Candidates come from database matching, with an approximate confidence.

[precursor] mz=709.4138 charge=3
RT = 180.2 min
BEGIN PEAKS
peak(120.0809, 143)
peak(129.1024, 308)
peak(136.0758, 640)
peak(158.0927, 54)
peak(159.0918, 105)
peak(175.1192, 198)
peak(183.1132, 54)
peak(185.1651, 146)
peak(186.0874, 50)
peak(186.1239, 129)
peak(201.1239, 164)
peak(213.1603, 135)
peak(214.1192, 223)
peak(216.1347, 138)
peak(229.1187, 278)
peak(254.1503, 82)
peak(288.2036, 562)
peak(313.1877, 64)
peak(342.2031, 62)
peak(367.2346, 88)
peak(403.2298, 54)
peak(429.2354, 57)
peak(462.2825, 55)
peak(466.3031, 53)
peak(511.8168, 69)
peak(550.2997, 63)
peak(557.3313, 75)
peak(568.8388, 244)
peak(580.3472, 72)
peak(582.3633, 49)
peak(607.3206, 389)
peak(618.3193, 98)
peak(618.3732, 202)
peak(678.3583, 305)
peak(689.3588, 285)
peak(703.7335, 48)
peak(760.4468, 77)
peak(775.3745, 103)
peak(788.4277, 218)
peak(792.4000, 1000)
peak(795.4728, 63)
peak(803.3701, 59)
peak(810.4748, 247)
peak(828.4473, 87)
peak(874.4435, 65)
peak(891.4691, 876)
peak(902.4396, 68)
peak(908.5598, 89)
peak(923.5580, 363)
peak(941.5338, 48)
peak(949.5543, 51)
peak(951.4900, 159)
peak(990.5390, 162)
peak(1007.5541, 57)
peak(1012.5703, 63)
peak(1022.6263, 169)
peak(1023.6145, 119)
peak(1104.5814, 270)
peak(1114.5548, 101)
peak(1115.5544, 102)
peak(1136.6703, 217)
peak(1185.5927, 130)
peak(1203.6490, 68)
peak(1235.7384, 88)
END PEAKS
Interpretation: IDLSKPGVIVNVVNAGFDLR (99%)
Mods: none
Molecular formula: C96H160N26O28
Theoretical neutral mass: 2125.1895 Da
Precursor mass error: +14.1 ppm
Intensity explained: 73%
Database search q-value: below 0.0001
Measured neutral mass: 2125.220 Da
Order taken from the database: I1-D2, P6-V8
Assigned peaks: 175.12 (y1), 288.20 (y2), 403.23 (y3), 550.30 (y4), 607.32 (y5), 678.36 (y6), 792.40 (y7), 891.47 (y8), 990.54 (y9), 1104.58 (y10), 1203.65 (y11), 949.55 (y18^2), 229.12 (b2), 342.20 (b3), 429.24 (b4), 557.33 (b5), 810.47 (b8), 923.56 (b9), 462.28 (b9^2), 1022.63 (b10), 511.82 (b10^2), 1136.67 (b11), 568.84 (b11^2), 1235.74 (b12), 618.37 (b12^2), 760.45 (b15^2), 158.09 (y1-17), 775.37 (y7-17), 874.44 (y8-17), 201.12 (a2), 703.73 (precursor-17^3), 185.17 (internal VI-28), 186.09 (internal NA), 186.12 (internal VN-28), 213.16 (internal VI), 214.12 (internal VN), 216.13 (internal SK), 254.15 (internal PGV), 313.19 (internal SKP), 367.23 (internal PGVI), 466.30 (internal PGVIV), 580.35 (internal PGVIVN), 120.08 (F immonium)

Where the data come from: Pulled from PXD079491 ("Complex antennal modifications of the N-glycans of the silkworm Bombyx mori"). Species sampled: Bombyx mori. Sample details: extract: HILIC glycopeptide enrichment, trypsin in-solution digest. Enzyme: trypsin. The measurements used Q Exactive HF as the mass spectrometer and HCD for fragmentation.